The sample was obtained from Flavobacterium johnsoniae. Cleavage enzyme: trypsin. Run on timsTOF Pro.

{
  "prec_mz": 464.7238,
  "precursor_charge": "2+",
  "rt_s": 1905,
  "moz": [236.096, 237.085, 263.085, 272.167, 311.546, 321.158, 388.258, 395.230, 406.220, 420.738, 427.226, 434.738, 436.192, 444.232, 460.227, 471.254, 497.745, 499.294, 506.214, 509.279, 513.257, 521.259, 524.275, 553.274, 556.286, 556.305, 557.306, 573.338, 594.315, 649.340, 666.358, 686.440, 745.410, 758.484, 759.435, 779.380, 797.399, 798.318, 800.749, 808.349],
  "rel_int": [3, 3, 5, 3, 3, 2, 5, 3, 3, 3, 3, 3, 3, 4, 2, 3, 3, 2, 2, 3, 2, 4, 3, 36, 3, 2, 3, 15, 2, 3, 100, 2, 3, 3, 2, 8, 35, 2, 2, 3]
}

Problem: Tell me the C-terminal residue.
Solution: The residue is arginine (R).

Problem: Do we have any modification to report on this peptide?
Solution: Modifications to report: none.

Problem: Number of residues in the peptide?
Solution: A total of 7 residues.

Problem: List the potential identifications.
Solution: MMLSQYR
Reliability: 85%

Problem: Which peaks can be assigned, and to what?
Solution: 263.085 is b_2+, 321.158 is y_2-NH3+, 553.274 is y_4+, 649.340 is y_5-NH3+, 666.358 is y_5+, 779.380 is y_6-H2O+, 797.399 is y_6+

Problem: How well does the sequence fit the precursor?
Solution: The m/z calculates to 464.7226, so the error is +2.6 ppm.

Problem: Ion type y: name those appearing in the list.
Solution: y4, y5 and y6.

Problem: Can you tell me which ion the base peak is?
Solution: The peak at m/z 666.358 is y_5+: the last 5 residues (LSQYR), charge 1+.

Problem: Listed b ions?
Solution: b2.